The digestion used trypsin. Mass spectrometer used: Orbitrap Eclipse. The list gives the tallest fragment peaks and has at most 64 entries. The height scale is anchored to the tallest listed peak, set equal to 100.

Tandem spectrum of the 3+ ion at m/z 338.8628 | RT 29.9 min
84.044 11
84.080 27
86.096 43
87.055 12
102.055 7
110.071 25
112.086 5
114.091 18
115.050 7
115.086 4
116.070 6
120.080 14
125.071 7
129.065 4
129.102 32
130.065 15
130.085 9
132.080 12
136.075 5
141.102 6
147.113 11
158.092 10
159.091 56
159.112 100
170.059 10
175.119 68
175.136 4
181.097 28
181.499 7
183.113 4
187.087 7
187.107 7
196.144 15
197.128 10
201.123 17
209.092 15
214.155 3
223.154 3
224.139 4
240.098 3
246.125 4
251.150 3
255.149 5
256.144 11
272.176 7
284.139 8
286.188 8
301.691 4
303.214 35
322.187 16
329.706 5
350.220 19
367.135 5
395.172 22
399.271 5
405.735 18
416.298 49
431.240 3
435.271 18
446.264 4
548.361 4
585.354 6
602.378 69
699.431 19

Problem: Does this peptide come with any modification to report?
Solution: None to report.

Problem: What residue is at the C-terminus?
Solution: R = arginine.

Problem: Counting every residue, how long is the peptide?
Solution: Number of residues: 8.

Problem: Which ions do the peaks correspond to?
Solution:
imm(E-H2O) 84.044
imm(K-NH3) 84.080
imm(L/I) 86.096
imm(E) 102.055
imm(R-NH3) 112.086
y1-NH3+ 158.092
imm(W) 159.091
a2+ 159.112
y1+ 175.119
b2+ 187.107
int. PW-CO 256.144
int. PW 284.139
y2-NH3+ 286.188
y4++ 301.691
y2+ 303.214
y5++ 350.220
y3-NH3+ 399.271
y6-H2O++ 405.735
y3+ 416.298
y4-NH3+ 585.354
y4+ 602.378
y5+ 699.431

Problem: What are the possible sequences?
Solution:
* SVEPWLKR [99%]

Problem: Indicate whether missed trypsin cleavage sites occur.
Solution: After K7; 1 in total.

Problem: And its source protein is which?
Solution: Succinate dehydrogenase [ubiquinone] iron-sulfur subunit, mitochondrial (TGME49_215280, A0A125YH79), residues 193 to 200.

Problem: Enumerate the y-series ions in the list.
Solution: y1, y2, y3, y4 and y5.

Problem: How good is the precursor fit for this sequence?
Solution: That is an error of +0.7 ppm, since the calculated m/z is 338.8625.